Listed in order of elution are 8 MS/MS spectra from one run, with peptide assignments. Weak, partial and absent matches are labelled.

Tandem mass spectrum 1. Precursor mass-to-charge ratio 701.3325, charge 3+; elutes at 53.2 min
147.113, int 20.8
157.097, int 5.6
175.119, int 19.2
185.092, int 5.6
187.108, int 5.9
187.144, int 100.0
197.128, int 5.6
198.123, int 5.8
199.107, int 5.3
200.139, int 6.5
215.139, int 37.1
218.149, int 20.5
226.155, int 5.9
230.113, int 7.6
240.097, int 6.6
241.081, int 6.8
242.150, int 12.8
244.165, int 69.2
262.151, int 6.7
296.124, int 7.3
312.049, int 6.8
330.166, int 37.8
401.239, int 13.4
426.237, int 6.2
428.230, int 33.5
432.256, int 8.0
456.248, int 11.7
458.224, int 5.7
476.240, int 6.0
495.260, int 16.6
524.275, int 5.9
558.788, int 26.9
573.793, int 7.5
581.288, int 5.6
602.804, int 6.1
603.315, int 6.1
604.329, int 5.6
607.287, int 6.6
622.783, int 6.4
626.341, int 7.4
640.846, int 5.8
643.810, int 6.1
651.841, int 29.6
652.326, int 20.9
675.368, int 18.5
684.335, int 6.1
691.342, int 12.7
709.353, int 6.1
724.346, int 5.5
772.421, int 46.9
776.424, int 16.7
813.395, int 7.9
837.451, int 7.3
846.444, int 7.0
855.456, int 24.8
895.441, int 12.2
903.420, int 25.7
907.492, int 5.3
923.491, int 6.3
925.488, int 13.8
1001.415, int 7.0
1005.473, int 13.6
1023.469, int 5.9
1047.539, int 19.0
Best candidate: unassigned

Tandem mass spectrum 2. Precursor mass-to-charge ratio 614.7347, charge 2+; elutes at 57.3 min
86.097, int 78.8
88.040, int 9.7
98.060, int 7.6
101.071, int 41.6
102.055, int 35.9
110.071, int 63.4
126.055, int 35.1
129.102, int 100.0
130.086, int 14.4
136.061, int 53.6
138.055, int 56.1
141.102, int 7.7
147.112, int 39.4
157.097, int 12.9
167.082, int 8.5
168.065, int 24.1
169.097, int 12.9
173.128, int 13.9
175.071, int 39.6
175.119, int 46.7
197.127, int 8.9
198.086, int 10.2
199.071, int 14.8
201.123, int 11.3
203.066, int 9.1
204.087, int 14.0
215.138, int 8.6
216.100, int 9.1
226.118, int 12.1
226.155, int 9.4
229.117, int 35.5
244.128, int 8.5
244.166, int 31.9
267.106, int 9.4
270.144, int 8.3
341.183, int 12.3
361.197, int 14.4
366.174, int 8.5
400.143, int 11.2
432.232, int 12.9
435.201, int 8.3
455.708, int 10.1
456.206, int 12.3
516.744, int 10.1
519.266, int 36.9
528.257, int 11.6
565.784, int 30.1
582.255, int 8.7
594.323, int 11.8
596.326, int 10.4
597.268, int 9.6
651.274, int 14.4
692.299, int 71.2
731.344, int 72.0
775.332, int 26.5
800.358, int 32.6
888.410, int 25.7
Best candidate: DSQS[+79.9663]PDSAWR (fairly high)
Intensity explained: 25%; Taxon: Macaca mulatta; Order not fixed by the main ion series: D1-S2, Q3-S4, P5-D6
Identified fragments: 731.344 (y6), 175.119 (y1), 101.071 (imm(Q)), 175.071 (a2), 519.266 (y4), 800.358 (y7-H3PO4), 361.197 (y2), 432.232 (y3), 400.143 (b4-H3PO4), 88.040 (a1), 203.066 (b2), 366.174 (y6 2+)

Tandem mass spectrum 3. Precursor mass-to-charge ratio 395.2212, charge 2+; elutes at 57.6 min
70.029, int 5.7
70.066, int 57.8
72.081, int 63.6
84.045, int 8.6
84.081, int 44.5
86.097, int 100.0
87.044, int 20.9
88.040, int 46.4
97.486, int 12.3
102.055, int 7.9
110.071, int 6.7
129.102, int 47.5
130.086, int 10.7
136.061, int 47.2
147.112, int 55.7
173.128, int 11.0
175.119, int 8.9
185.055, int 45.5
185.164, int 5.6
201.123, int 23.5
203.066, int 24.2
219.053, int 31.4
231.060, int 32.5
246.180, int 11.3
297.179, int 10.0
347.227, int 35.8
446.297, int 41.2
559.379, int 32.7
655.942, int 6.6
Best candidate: DDLVTVK (fairly high)
Intensity explained: 68%; Order not fixed by the main ion series: none
Identified fragments: 86.097 (imm(L/I)), 72.081 (imm(V)), 147.112 (y1), 129.102 (y1-H2O), 88.040 (a1), 84.081 (imm(K-NH3)), 446.297 (y4), 347.227 (y3), 559.379 (y5), 231.060 (b2), 203.066 (a2), 201.123 (internal VT), 246.180 (y2), 173.128 (internal VT-CO), 130.086 (y1-NH3)

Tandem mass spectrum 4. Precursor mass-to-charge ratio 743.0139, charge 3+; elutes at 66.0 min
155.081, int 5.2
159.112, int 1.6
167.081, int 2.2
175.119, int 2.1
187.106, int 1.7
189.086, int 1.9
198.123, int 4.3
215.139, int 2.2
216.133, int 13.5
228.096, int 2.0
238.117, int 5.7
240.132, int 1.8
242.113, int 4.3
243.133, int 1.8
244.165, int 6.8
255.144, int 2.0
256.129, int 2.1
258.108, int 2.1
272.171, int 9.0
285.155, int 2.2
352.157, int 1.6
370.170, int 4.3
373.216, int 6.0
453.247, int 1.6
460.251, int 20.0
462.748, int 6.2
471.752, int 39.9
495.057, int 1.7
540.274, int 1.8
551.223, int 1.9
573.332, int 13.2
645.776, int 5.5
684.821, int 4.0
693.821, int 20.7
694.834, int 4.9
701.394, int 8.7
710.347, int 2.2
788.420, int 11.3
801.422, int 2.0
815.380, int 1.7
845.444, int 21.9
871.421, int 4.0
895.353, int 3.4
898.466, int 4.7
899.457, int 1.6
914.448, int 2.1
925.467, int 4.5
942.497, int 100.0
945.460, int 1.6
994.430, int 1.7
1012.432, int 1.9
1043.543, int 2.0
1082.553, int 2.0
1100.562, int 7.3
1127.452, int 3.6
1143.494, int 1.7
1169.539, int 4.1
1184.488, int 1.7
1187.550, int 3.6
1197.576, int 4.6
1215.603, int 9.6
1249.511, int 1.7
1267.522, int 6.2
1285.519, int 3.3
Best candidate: none found

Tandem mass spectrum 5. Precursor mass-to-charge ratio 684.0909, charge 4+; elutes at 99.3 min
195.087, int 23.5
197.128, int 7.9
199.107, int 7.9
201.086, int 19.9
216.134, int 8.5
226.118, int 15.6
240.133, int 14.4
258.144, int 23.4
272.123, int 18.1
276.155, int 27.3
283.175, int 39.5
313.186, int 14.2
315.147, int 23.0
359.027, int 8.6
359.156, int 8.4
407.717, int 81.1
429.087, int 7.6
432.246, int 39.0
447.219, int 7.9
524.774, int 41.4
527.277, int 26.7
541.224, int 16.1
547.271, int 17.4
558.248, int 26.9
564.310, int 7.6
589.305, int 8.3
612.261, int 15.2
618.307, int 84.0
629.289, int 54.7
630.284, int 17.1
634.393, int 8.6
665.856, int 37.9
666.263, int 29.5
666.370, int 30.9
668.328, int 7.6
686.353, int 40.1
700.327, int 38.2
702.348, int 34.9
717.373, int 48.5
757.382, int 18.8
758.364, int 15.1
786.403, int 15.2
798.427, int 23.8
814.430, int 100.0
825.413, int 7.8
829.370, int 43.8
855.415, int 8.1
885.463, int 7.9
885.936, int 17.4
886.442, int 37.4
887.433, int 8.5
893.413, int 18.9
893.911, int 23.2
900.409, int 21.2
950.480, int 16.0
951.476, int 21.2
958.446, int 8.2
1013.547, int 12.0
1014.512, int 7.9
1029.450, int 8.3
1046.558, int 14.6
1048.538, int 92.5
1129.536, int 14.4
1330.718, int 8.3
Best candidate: no confident match

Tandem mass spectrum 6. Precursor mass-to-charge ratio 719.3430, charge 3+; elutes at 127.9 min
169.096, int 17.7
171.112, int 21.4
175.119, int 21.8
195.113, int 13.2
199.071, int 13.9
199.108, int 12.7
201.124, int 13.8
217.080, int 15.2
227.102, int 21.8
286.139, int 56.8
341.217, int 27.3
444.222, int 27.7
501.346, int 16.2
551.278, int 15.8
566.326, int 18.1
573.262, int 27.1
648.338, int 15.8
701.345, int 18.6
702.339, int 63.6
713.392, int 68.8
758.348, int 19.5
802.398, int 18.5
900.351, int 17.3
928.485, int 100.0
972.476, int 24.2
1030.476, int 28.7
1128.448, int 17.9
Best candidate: not identified

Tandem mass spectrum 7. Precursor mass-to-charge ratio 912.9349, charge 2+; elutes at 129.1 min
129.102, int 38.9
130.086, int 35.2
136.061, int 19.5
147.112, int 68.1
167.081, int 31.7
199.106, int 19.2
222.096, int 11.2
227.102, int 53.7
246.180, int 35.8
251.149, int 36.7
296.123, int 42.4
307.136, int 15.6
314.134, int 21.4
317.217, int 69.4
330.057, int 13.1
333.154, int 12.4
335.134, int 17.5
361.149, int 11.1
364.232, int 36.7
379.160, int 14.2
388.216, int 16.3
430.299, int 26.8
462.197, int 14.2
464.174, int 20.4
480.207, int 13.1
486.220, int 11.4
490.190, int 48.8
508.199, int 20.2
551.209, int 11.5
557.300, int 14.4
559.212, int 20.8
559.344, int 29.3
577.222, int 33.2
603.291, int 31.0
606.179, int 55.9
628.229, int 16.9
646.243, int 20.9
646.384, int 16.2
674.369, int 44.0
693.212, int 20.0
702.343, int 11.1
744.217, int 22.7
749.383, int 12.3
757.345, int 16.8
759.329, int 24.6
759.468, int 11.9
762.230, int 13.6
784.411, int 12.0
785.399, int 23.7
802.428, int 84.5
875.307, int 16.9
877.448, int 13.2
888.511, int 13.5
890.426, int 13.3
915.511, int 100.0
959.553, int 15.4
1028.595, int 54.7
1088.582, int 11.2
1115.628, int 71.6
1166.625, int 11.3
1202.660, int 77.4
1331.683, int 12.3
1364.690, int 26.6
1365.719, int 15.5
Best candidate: unassigned

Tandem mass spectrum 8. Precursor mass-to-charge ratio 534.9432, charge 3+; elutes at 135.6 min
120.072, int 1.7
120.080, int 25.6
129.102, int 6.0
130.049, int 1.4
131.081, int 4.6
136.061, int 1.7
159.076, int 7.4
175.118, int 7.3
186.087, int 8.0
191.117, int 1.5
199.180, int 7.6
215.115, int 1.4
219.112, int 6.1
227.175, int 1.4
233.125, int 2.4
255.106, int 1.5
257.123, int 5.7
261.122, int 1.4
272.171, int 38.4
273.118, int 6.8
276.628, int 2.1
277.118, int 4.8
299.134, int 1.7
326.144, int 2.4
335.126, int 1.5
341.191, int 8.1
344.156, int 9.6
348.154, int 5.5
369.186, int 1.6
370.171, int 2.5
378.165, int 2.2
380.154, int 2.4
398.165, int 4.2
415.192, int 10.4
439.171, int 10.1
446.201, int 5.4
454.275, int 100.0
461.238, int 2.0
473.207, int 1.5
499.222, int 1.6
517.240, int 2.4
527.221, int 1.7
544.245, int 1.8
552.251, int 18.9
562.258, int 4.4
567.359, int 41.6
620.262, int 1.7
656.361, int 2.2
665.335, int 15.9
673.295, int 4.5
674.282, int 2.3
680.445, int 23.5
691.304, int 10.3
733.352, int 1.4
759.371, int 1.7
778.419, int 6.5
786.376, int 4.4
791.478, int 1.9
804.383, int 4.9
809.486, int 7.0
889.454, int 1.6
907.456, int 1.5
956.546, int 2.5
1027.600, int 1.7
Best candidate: KVKSYGQM[+15.9949]IIPS[+79.9663]R (very low)
Identified fragments: 454.275 (y4-H3PO4), 567.359 (y5-H3PO4), 552.251 (y4), 665.335 (y5), 439.171 (y3), 341.191 (y3-H3PO4), 186.087 (internal GQ), 199.180 (internal II-CO), 175.118 (y1), 446.201 (internal GQM[+15.9949]I), 276.628 (y4 2+), 499.222 (y8 2+), 227.175 (internal II)

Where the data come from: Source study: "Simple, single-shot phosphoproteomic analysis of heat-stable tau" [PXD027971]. Organisms in this study: Macaca mulatta and Rattus norvegicus. Conditions of this sample: material: dorsolateral prefrontal cortex; time: 15.5 years of age; age group: young; extract: heat-stable fraction, TiO2 phosphopeptide enrichment. The protease here was trypsin. Measurements were performed with Q Exactive as the instrument.